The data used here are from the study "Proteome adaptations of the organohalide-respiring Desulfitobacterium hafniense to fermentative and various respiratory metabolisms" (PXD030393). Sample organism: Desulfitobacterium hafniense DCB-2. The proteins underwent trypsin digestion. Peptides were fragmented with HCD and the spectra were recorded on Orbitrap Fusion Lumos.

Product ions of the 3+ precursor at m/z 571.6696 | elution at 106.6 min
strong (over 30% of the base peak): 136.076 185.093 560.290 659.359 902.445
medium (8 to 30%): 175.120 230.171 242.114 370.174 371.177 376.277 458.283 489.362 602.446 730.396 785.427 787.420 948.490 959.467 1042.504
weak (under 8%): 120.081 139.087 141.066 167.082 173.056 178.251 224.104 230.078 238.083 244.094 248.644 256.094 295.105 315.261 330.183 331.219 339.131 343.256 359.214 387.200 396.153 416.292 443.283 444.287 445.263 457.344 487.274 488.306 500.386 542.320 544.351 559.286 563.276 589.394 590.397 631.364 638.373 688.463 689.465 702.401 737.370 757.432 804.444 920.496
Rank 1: [+229.1629]-LDPTEYYLLK[+229.1629] [confident, 99%]
Mods: a TMT 6/10/11-plex tag on the N-terminus and a TMT 6/10/11-plex tag on K10
Chemical formula: C76[13C]8H131N13[15N]2O22
Precursor error: +3.9 ppm
Bonds covered: 7 of 9
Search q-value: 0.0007
Protein: Uncharacterized protein (Dhaf_3125, B8G087)
Residues: 128-137
Species: Desulfitobacterium hafniense
Neutral mass: 1711.987 Da
Matched peaks: 136.076 -> Imm-Y, 230.171 -> intact tag, 376.277 -> y1, 785.427 -> b5, 489.362 -> y2, 458.283 -> b2, 948.490 -> b6, 602.446 -> y3, 343.256 -> b1, 757.432 -> a5, 638.373 -> b4-H2O, 920.496 -> a6, 315.261 -> a1